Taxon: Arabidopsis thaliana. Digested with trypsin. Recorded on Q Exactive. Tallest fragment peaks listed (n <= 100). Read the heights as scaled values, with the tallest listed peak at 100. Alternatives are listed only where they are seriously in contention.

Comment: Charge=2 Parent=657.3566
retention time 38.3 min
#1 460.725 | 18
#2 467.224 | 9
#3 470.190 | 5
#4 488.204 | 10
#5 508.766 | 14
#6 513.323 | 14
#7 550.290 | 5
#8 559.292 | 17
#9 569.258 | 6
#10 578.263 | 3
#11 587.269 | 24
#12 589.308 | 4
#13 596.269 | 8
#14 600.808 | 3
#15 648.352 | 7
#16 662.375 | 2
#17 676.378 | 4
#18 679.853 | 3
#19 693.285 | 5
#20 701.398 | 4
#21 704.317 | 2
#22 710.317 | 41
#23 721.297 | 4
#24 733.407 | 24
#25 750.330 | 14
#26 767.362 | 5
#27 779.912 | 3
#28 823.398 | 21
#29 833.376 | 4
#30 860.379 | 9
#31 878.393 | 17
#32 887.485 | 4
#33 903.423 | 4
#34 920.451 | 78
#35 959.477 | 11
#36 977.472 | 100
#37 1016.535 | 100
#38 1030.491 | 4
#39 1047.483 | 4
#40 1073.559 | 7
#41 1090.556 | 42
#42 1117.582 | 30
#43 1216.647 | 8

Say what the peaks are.
1016.54 (y9); 1117.58 (y10); 733.41 (y7); 559.29 (y10(2+)); 508.77 (y9(2+)); 513.32 (y5); 1216.65 (y11); 648.35 (p-H2O(2+)); 550.29 (y10-H2O(2+)); 676.38 (y6)

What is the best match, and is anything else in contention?
PVTPWGYPALGR
Certainty: confident

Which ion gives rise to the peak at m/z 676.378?
The identity of the m/z 676.378 peak is y6: the last 6 residues (YPALGR), charge 1+.